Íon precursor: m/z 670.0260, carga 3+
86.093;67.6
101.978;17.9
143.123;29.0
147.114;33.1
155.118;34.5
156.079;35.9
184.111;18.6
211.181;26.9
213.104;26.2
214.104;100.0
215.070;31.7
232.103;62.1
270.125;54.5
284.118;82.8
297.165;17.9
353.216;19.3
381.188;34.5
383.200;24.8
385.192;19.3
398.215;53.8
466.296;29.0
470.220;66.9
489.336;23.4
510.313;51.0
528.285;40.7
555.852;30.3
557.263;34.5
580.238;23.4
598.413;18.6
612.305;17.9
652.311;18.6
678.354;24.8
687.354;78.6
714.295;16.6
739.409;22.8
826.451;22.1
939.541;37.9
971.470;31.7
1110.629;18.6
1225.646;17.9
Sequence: QMGIGSIPDAVLSLLDNHK (confidence 90%)
Error: +5.1 ppm
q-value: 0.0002
Taxon: Apis mellifera
Measured neutral mass: 2007.056 Da
Cleavage: one end was not made by the enzyme
Order not fixed by the main ion series: Q1-I7, P8-V11, L14-D16, N17-H18
Annotation:
147.11 → y1
398.22 → y3
739.41 → y6
826.45 → y7
939.54 → y8
687.35 → b7
381.19 → y3-17
470.22 → b5-17
557.26 → b6-17
383.20 → int PDAV

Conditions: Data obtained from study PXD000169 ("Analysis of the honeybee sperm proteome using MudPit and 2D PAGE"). Biological source: Apis mellifera. Experimental condition: material: sperm; time: adult male, 2-3 weeks after emergence; method: MudPIT, strong cation exchange then C18, Agilent QTOF. The peptides come from proteins digested with trypsin.